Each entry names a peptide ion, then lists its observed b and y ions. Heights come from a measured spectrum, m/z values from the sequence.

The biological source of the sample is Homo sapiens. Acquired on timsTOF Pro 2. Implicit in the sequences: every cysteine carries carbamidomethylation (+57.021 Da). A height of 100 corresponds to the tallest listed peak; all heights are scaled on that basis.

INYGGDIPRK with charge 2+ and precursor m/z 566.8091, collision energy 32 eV
513.351	54	y4
628.378	65	y5
685.399	80	y6
742.421	100	y7
905.484	70	y8
1019.527	68	y9

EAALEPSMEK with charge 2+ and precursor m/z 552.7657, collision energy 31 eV
272.124	20	b3
276.155	33	y2
407.196	71	y3
494.228	54	y4
514.251	26	b5
591.281	100	y5
720.323	30	y6
833.407	19	y7
904.444	26	y8
975.482	14	y9

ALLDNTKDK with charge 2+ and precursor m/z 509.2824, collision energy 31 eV
491.282	91	y4
605.325	45	y5
720.352	56	y6
756.425	44	b7
833.436	100	y7
946.520	54	y8

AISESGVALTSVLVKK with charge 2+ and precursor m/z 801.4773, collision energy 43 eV
275.208	58	y2
487.360	11	y4
545.257	30	b6
644.325	43	b7
673.461	67	y6
715.362	99	b8
774.508	100	y7
828.446	24	b9
887.592	26	y8
958.630	23	y9
1057.698	27	y10
1114.719	95	y11
1115.594	58	b12
1201.751	21	y12
1330.794	40	y13
1417.826	43	y14